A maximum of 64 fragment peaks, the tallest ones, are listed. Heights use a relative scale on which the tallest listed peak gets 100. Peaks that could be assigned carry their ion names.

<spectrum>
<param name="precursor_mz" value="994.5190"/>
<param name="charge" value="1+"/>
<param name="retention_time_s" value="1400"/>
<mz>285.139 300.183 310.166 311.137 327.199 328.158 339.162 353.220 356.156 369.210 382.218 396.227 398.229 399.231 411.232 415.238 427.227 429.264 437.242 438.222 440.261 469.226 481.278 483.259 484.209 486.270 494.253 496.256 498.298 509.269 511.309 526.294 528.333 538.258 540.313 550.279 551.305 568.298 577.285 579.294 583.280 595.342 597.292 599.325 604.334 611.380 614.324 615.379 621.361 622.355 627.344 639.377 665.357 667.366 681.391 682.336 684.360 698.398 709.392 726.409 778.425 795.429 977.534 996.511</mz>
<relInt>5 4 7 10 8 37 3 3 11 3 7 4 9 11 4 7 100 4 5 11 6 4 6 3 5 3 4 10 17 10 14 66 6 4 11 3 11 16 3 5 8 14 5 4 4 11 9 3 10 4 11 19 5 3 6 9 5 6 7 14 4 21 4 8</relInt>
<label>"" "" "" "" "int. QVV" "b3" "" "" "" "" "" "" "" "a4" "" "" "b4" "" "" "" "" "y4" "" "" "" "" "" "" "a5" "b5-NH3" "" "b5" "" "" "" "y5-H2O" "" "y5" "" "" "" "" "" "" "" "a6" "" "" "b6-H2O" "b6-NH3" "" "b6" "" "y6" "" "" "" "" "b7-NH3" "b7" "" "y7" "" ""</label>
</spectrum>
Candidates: {"AQQVVLSSY": "99%"}
Mods: none; Chemical formula: C44H71N11O15; Calculated monoisotopic mass: 993.5131 Da; Mass error: -1.4 ppm; Explained intensity: 55%; Bonds covered: 6 of 8; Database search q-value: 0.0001; Organism: Homo sapiens; Order not fixed by the main ion series: A1-Q2, S8-Y9

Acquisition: The sample under study is from Homo sapiens. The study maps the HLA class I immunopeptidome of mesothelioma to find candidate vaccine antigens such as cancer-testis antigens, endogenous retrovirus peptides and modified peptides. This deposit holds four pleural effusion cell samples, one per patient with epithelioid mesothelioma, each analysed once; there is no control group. Sample conditions: material: pleural effusion cells; clinical group: epithelioid malignant pleural mesothelioma; extract: HLA class I peptides (W6/32 immunoprecipitation). Measurement was carried out with no protease digestion. Acquisition was done on Bruker Daltonics timsTOF series.